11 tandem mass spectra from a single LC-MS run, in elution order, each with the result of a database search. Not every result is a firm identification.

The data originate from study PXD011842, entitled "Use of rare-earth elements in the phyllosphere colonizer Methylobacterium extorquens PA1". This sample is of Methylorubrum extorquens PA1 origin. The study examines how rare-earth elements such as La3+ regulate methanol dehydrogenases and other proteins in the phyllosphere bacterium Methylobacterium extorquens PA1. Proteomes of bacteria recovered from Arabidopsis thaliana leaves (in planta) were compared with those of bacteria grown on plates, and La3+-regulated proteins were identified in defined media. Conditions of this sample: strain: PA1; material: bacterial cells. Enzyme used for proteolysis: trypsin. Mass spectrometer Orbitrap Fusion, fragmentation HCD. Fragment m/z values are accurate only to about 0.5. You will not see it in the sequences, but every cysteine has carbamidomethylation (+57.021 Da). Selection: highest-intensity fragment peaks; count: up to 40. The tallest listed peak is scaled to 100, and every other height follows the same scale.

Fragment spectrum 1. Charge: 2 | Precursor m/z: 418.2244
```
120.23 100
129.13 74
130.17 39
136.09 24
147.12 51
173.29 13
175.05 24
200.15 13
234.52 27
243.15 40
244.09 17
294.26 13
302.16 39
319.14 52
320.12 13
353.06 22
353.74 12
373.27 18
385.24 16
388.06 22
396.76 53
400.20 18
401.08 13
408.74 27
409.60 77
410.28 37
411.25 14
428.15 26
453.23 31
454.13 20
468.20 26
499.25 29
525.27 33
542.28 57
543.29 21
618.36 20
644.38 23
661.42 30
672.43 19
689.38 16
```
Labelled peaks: -
Rank 1: not identified

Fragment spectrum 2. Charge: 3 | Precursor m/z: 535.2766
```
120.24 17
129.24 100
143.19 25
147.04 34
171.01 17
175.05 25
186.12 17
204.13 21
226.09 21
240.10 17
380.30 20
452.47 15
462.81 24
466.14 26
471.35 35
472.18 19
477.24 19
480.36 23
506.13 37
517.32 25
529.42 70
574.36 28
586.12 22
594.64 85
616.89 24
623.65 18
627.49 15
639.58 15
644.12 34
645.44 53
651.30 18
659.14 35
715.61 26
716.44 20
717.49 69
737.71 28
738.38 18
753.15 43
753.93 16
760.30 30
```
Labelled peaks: -
Rank 1: no confident match

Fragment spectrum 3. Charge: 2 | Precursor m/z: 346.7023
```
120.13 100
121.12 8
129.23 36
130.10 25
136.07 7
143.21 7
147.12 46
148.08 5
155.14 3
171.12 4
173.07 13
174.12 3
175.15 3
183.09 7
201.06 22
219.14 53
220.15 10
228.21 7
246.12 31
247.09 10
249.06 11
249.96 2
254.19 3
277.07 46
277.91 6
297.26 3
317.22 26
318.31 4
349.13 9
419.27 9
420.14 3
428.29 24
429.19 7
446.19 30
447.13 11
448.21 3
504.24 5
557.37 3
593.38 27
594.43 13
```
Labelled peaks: -
Rank 1: unassigned

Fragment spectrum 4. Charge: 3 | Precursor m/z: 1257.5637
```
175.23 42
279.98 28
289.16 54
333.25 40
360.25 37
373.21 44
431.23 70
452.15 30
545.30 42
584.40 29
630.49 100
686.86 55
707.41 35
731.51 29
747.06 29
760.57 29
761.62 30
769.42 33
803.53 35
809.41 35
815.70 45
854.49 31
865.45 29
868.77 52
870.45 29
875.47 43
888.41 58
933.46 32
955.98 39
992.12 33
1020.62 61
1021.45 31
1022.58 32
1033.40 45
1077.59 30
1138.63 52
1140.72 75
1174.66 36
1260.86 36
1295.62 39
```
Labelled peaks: -
Rank 1: unassigned

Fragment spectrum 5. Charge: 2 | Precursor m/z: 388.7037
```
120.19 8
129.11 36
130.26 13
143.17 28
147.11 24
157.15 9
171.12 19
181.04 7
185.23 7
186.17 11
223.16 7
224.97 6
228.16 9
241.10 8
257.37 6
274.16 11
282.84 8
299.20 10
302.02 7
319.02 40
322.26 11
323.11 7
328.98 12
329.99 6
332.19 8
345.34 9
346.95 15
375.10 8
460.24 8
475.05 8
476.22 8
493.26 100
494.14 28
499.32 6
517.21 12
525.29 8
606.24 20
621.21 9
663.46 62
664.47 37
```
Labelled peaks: -
Rank 1: not identified

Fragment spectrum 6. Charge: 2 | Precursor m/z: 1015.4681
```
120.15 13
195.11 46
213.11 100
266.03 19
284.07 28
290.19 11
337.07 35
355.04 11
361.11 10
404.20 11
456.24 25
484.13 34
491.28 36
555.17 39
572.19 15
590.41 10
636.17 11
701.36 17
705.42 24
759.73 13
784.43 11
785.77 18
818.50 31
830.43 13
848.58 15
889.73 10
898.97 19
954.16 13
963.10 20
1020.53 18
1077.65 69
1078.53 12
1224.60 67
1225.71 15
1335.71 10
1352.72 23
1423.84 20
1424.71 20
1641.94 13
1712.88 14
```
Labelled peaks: -
Rank 1: no confident match

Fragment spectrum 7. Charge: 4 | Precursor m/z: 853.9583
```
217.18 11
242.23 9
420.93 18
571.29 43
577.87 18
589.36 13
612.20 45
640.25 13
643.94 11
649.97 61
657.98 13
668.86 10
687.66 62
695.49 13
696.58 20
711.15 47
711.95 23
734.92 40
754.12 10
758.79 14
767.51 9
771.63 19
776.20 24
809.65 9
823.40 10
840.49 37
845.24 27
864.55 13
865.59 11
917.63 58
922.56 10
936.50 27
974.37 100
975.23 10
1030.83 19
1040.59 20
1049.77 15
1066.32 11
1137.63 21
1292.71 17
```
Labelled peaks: -
Rank 1: unidentified

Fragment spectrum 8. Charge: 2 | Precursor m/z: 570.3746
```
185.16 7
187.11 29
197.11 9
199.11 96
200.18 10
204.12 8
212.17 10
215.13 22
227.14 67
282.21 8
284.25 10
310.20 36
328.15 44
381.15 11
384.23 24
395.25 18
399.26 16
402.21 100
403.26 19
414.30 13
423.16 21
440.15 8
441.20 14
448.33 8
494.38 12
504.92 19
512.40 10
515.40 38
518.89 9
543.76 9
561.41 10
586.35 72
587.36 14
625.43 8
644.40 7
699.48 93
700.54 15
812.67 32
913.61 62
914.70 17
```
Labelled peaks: -
Rank 1: unidentified

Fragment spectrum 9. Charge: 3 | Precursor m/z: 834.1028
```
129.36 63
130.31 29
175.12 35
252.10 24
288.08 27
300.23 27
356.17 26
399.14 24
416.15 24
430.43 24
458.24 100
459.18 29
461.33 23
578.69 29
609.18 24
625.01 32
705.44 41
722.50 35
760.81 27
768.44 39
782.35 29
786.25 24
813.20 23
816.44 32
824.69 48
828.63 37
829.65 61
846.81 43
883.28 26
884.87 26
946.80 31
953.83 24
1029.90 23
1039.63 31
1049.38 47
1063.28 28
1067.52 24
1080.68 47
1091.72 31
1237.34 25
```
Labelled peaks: -
Rank 1: unidentified

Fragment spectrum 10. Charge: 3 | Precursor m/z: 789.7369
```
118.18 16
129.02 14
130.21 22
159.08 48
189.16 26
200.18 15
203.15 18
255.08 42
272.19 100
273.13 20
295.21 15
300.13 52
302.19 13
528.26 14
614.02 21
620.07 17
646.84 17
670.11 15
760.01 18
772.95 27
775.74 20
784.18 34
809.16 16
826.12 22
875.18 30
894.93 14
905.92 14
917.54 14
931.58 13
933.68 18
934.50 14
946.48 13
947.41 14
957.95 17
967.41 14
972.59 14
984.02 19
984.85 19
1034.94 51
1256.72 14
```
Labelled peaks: -
Rank 1: unknown

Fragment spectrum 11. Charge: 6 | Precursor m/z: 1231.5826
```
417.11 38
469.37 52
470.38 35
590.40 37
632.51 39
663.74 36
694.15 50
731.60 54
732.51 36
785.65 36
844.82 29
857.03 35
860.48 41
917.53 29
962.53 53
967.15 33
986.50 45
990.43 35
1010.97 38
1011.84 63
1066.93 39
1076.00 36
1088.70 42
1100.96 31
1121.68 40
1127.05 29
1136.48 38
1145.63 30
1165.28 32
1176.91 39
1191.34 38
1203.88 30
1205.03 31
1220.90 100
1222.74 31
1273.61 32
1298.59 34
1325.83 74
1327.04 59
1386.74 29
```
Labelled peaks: -
Rank 1: none found